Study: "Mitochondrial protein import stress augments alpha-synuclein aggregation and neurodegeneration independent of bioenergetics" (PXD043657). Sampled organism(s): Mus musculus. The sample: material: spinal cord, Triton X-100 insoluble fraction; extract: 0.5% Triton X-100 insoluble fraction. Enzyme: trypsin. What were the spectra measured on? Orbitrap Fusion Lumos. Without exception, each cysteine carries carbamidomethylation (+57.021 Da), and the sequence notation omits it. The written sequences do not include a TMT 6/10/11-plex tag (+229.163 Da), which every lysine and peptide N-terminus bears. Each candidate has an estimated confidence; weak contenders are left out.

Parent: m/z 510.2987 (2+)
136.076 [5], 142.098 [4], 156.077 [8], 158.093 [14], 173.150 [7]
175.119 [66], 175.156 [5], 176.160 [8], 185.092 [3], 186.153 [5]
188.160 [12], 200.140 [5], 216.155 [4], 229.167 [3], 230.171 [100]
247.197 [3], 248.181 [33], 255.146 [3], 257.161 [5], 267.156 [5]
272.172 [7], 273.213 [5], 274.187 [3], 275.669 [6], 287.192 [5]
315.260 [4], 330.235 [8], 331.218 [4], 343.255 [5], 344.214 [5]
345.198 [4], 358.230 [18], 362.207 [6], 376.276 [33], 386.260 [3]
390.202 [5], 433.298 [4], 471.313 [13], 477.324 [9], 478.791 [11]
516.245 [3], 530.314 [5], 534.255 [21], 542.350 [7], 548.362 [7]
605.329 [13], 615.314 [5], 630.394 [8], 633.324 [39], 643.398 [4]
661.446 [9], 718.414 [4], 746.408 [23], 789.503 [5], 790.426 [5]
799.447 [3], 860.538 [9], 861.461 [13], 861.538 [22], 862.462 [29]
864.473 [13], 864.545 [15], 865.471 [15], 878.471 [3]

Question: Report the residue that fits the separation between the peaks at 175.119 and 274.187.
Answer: The two peaks differ by 99.068; this matches valine (V), residue mass 99.068.

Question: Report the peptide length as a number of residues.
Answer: Residue count: 7.

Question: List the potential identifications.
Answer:
  CGSVLVR (confident, 99%)

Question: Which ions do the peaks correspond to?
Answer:
m/z 175.119: y1
m/z 274.187: y2
m/z 287.192: y5^2+
m/z 630.394: y6
m/z 390.202: b1
m/z 534.255: b3
m/z 633.324: b4
m/z 746.408: b5
m/z 158.093: y1-NH3
m/z 257.161: y2-NH3
m/z 516.245: b3-H2O
m/z 615.314: b4-H2O
m/z 362.207: a1
m/z 605.329: a4
m/z 718.414: a5
m/z 230.171: tag ion